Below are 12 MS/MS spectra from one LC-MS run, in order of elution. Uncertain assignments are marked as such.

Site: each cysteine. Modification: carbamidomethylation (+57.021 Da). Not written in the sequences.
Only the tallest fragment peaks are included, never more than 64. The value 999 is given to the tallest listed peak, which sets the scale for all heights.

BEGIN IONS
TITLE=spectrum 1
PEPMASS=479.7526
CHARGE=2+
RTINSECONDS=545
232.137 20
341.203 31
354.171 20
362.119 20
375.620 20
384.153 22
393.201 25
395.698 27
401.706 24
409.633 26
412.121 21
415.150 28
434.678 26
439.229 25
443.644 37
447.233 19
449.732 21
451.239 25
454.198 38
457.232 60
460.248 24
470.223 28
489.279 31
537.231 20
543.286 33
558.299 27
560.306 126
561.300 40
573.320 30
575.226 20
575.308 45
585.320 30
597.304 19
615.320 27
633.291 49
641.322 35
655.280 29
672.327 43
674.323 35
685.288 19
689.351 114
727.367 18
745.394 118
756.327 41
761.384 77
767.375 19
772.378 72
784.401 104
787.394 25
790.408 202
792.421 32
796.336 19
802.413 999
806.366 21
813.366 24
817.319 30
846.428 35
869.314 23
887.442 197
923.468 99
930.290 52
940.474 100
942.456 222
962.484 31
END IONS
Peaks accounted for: 232.14 (y2), 560.31 (y5), 745.39 (y7), 802.41 (y8), 401.71 (y8^2), 451.24 (y9^2), 727.37 (b8), 784.40 (b9), 543.29 (y5-NH3), 393.20 (y8-NH3^2), 767.38 (b9-NH3), 457.23 (int(QTNL))
Proposed sequence: GVGGQTNLGR
ID confidence: moderate

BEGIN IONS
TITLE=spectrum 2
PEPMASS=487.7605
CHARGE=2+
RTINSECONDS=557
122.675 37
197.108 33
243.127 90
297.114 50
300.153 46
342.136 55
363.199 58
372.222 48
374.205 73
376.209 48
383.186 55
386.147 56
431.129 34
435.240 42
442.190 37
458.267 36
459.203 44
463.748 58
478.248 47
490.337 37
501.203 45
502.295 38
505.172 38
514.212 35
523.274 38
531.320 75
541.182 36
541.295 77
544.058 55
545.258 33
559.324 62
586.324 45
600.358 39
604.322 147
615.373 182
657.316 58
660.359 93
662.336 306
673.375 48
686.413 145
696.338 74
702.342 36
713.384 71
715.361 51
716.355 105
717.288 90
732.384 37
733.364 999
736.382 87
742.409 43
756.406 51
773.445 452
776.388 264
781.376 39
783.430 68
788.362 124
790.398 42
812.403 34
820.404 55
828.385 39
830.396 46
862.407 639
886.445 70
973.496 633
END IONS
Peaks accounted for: none made
Proposed sequence: unknown

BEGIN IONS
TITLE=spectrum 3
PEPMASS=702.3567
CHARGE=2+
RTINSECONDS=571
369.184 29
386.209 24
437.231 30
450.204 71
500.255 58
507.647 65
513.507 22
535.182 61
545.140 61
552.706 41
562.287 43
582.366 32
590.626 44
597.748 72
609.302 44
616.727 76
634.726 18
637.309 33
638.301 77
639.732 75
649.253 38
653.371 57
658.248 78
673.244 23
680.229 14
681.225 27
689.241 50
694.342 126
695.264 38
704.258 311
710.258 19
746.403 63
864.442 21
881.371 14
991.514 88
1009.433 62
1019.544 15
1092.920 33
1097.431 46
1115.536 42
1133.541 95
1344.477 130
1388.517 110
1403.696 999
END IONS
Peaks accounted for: 653.37 (y6), 386.21 (b4), 500.26 (b5), 637.31 (b6), 1115.54 (y10-NH3), 369.18 (b4-NH3)
Proposed sequence: SAINNHNAPVPNR
ID confidence: moderate

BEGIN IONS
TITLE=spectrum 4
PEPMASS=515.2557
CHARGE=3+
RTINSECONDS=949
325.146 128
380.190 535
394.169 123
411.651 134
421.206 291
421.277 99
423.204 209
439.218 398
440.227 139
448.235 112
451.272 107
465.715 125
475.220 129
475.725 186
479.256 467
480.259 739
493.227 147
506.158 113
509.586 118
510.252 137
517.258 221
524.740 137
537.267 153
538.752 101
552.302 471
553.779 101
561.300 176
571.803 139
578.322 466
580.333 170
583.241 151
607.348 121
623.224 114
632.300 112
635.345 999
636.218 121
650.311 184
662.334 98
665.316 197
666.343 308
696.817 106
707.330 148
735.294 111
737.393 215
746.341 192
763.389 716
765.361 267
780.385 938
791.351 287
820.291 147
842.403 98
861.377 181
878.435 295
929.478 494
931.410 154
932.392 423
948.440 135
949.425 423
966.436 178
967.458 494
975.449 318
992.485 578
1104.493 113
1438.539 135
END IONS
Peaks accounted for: none made
Proposed sequence: no confident match

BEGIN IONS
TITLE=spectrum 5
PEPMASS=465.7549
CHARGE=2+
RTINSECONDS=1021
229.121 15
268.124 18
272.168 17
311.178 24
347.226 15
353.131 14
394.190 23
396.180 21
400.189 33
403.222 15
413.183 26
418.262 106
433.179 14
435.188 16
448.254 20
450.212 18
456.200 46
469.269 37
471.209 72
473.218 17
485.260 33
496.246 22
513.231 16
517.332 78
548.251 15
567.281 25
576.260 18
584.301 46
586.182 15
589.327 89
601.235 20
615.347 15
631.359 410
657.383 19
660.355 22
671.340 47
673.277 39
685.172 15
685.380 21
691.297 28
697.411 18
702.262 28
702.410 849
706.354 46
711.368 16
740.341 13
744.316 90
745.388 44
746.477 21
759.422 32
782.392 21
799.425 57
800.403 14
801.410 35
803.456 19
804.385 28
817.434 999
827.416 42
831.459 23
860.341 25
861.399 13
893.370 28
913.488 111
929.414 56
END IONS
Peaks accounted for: 347.23 (y3), 418.26 (y4), 517.33 (y5), 702.41 (y7), 817.43 (y8), 584.30 (b6), 685.38 (y7-NH3), 799.43 (y8-H2O), 800.40 (y8-NH3), 396.18 (b4-H2O), 567.28 (b6-NH3)
Proposed sequence: LDANVALSK
ID confidence: moderate

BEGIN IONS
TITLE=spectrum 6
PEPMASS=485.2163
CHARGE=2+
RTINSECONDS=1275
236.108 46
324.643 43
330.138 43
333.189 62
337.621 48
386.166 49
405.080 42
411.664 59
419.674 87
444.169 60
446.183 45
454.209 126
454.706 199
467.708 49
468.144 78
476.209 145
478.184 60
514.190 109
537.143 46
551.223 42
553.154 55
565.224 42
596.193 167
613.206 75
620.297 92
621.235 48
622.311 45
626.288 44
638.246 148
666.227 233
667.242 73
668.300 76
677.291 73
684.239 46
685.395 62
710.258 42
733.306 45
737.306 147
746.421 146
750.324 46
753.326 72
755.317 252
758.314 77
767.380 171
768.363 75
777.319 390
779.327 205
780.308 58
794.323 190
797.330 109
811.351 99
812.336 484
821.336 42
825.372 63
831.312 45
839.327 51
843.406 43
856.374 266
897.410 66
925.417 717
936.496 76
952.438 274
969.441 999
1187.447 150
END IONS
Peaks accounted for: none made
Proposed sequence: unassigned

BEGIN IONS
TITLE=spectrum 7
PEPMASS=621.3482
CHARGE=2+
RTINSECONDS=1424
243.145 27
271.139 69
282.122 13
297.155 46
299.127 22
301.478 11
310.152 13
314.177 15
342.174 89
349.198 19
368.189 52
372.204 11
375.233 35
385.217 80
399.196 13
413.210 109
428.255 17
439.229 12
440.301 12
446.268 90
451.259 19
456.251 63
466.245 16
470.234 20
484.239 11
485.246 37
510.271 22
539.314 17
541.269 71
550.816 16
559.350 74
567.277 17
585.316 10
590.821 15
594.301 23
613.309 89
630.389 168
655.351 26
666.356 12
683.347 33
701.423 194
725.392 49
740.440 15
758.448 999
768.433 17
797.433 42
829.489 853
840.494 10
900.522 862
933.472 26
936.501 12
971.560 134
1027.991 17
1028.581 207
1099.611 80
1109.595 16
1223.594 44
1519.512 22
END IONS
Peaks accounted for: none made
Proposed sequence: unknown

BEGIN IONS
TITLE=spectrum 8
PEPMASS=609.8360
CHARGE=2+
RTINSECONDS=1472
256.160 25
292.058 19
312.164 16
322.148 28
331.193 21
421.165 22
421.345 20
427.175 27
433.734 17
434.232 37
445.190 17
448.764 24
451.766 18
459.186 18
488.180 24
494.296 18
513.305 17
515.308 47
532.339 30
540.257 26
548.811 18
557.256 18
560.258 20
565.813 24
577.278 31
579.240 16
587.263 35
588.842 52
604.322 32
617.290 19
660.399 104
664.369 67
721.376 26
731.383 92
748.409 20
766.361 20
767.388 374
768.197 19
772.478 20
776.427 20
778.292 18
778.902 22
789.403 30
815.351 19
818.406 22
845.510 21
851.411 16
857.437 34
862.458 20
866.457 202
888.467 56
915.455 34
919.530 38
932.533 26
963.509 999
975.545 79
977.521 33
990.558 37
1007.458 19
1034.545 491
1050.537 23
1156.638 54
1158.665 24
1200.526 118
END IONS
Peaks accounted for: 604.32 (y5), 767.39 (y6), 866.46 (y7), 433.73 (y7^2), 963.51 (y8), 1034.55 (y9), 617.29 (int(PVYEQ))
Proposed sequence: AIAPVYEQLSK
ID confidence: strong
Elemental formula: C56H91N13O17; Precursor mass error: -6.7 ppm; Share of listed intensity explained: 54%; Backbone bonds with an ion: 5 of 10; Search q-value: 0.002; Protein's organism: Periconia digitata

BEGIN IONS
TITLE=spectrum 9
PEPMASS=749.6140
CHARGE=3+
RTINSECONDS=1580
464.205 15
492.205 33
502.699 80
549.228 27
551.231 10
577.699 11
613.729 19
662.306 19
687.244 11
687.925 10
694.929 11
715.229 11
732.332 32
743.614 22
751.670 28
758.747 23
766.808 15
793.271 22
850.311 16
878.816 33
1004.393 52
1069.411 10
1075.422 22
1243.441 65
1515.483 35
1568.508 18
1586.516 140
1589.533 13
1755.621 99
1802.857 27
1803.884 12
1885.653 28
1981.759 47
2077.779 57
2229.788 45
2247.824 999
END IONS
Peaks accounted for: none made
Proposed sequence: unassigned

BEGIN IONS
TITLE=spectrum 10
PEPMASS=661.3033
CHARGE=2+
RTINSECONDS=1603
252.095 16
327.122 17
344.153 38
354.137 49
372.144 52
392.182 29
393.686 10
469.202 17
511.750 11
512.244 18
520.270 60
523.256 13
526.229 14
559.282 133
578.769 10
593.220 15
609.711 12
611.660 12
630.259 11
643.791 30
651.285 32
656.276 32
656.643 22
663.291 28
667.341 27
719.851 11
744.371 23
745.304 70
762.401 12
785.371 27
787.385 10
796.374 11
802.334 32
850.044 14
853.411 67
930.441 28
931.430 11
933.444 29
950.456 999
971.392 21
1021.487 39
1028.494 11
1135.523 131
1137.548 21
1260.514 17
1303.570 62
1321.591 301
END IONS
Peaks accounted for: none made
Proposed sequence: unknown

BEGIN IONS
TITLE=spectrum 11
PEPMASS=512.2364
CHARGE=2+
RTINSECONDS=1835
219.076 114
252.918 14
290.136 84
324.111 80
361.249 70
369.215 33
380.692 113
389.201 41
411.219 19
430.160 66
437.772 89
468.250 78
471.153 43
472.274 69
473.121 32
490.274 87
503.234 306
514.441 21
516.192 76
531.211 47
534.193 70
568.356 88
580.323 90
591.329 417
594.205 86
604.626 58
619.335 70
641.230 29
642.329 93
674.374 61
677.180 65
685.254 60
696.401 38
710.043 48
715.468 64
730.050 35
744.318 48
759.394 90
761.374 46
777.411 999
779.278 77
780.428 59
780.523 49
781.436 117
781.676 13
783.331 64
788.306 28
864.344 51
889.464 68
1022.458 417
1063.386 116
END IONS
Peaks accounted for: 361.25 (y3), 591.33 (y5), 777.41 (y6), 534.19 (b4), 472.27 (y4-H2O), 759.39 (y6-H2O), 380.69 (y6-NH3^2), 516.19 (b4-H2O), 219.08 (a2), 503.23 (prec-H2O^2)
Proposed sequence: DMWTEITK
ID confidence: weak

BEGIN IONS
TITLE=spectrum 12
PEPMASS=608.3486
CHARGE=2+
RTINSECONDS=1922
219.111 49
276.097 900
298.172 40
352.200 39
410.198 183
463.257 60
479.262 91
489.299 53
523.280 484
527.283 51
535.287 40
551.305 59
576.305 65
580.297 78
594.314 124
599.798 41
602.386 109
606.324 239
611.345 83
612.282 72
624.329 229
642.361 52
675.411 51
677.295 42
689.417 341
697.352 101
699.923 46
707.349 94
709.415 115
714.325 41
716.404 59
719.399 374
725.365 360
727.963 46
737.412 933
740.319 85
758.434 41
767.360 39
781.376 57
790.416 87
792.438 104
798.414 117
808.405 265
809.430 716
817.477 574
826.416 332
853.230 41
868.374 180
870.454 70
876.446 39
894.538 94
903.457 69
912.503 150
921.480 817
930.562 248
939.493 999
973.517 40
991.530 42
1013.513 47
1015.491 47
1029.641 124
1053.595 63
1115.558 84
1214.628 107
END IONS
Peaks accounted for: 489.30 (y5), 602.39 (y6), 689.42 (y7), 817.48 (y8), 930.56 (y9), 1029.64 (y10), 527.28 (b5)
Proposed sequence: ADVIQSIATGLK
ID confidence: moderate

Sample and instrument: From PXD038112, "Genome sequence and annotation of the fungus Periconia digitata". Taxon: Periconia digitata. Sample details: strain: Y3 (CNCM I-4278); material: mycelium. The digestion used trypsin. The mass spectrometer used for acquisition was timsTOF Pro.